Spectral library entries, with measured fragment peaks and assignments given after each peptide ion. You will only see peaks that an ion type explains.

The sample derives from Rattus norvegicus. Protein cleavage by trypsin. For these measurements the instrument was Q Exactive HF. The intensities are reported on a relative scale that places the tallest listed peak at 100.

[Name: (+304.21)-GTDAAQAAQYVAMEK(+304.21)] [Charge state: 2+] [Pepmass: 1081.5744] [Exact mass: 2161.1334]
Product m/z, Abund, ion
271.140, 2, internal-AAQ
305.214, 9, tag ion
362.236, 5, b1
451.320, 26, y1
463.284, 4, b2
562.351, 2, y2-H2O
578.310, 34, b3
580.362, 18, y2
649.347, 19, b4
692.389, 6, a5
711.403, 26, y3
720.385, 31, b5
782.440, 43, y4
820.448, 6, a6
848.443, 39, b6
881.508, 21, y5
891.486, 3, a7
919.480, 39, b7
962.526, 2, a8
990.517, 29, b8
1044.572, 21, y6
1090.582, 4, a9
1100.558, 2, b9-H2O
1118.576, 32, b9
1155.607, 6, y7-NH3
1172.630, 15, y7
1243.667, 16, y8
1253.644, 5, a10
1264.615, 3, b10-NH3
1281.639, 31, b10
1314.705, 13, y9
1352.716, 3, a11
1380.708, 23, b11
1425.741, 3, y10-NH3
1442.763, 8, y10
1451.745, 16, b12
1513.803, 5, y11
1582.785, 5, b13
1584.837, 9, y12
1711.827, 8, b14
2162.141, 100, p
//
ID confidence: 99%

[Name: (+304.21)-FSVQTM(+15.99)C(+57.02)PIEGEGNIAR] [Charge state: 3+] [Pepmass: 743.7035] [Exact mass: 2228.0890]
Product m/z, Abund, ion
120.081, 13, imm(F)
175.119, 15, y1
183.149, 18, internal-PI-CO
211.144, 5, internal-PI
246.156, 5, y2
249.090, 5, internal-TM(+15.99)
305.214, 6, tag ion
340.187, 3, internal-PIE
371.175, 6, internal-C(+57.02)PI
452.283, 11, b1
521.305, 8, b2-H2O
530.305, 15, y5
539.315, 28, b2
610.389, 9, a3
620.373, 11, b3-H2O
638.384, 44, b3
659.347, 4, y6
738.447, 5, a4
766.442, 50, b4
827.398, 9, y8-H2O
845.411, 54, y8
849.479, 31, b5-H2O
867.489, 24, b5
950.529, 5, b6-CH4SO
958.494, 18, y9
996.514, 9, b6-H2O
1014.528, 8, b6
1038.527, 6, y10-NH3
1055.548, 100, y10
1146.562, 4, a7
1174.556, 7, b7
1215.579, 30, y11
1298.616, 5, y12-CH4SO
1399.665, 4, y13-CH4SO
//
ID confidence: 99%

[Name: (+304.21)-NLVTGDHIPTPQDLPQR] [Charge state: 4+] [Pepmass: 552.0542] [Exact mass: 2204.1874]
Product m/z, Abund, ion
110.071, 100, imm(H)
175.119, 28, y1
305.214, 58, tag ion
341.145, 24, internal-PQD
383.204, 16, y3-NH3
400.230, 69, y3
411.162, 25, internal-TGDH
419.258, 57, b1
504.348, 14, a2
513.314, 47, y4
532.342, 81, b2
628.340, 54, y5
631.410, 20, b3
732.460, 11, b4
904.505, 23, b6
1013.571, 44, a7
1034.535, 21, y9-NH3
1041.564, 90, b7
//
ID confidence: 99%

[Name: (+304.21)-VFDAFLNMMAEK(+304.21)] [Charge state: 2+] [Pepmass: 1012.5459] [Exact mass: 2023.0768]
Product m/z, Abund, ion
120.081, 15, imm(F)
228.135, 4, internal-LN
305.214, 40, tag ion
334.140, 6, internal-FDA
376.288, 34, a1
404.283, 80, b1
451.320, 66, y1
551.351, 25, b2
562.352, 5, y2-H2O
580.362, 38, y2
651.400, 47, y3
666.378, 100, b3
709.426, 5, a4
737.415, 67, b4
782.440, 44, y4
856.489, 23, a5
884.484, 84, b5
913.480, 34, y5
969.573, 7, a6
997.568, 52, b6
1003.541, 6, p-H2O 2+
1010.494, 5, y6-NH3
1027.524, 47, y6
1083.615, 8, a7
1111.611, 70, b7
1140.608, 28, y7
1214.659, 6, a8
1242.652, 43, b8
1287.679, 20, y8
1358.714, 35, y9
1373.693, 29, b9
1444.729, 19, b10
1473.739, 13, y10
1573.774, 20, b11
1602.793, 4, y11-H2O
1620.810, 23, y11
//
ID confidence: 99%

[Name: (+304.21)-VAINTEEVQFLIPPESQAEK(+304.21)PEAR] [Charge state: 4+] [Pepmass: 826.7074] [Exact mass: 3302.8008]
Product m/z, Abund, ion
120.081, 2, imm(F)
228.134, 2, internal-IN
231.097, 1, internal-TE
233.165, 1, internal-FL-CO
246.156, 2, y2
259.092, 2, internal-EE
261.160, 1, internal-FL
276.134, 2, internal-QF
360.140, 2, internal-TEE
389.218, 2, internal-QFL
404.283, 2, b1
472.251, 2, y4
475.320, 4, b2
588.404, 7, b3
702.447, 9, b4
785.483, 6, b5-H2O
803.494, 8, b5
904.551, 3, y5
914.525, 9, b6-H2O
932.537, 10, b6
1033.591, 2, y6
1043.563, 6, b7-H2O
1061.579, 23, b7
1104.634, 2, y7
1142.632, 1, b8-H2O
1160.648, 11, b8
1288.708, 2, b9
1319.724, 4, y9
1435.775, 8, b10
1448.765, 3, y10
1545.819, 18, y11
1625.850, 4, y12-NH3
1642.871, 100, y12
1755.955, 9, y13
1869.040, 2, y14
2016.109, 2, y15
//
ID confidence: 99%